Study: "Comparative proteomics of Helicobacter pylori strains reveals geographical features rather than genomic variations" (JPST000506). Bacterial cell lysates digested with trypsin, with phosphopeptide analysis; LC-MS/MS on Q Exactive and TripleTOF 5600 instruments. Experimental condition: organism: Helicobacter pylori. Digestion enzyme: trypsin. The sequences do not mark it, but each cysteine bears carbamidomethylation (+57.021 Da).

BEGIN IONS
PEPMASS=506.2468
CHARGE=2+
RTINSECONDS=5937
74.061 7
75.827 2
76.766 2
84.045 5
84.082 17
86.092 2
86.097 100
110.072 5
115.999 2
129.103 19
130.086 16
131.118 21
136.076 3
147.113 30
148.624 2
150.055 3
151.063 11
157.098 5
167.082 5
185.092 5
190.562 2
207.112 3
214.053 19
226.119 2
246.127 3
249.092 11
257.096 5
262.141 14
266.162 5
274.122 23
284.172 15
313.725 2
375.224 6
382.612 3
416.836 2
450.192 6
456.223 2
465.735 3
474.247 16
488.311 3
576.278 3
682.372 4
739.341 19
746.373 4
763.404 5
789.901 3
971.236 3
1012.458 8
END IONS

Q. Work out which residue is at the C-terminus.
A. Lysine (K)

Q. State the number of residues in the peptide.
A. 8 residues long.

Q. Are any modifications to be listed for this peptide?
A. Yes, report oxidation on M2 and oxidation on M4.

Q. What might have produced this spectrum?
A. TM[+15.9949]QM[+15.9949]ILDK (confidence 99%)

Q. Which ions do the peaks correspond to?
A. a1 at 74.061, immonium Q-NH3 at 84.045, immonium K-NH3 at 84.082, immonium L/I at 86.097, y1-H2O at 129.103, y1-NH3 at 130.086, y1 at 147.113, b2-CH4SO at 185.092, b2 at 249.092, y2 at 262.141, y3 at 375.224, p-CH4SO(2+) at 474.247, y4 at 488.311, y6-NH3 at 746.373, y6 at 763.404

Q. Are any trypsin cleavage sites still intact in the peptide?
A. Missed cleavages: none.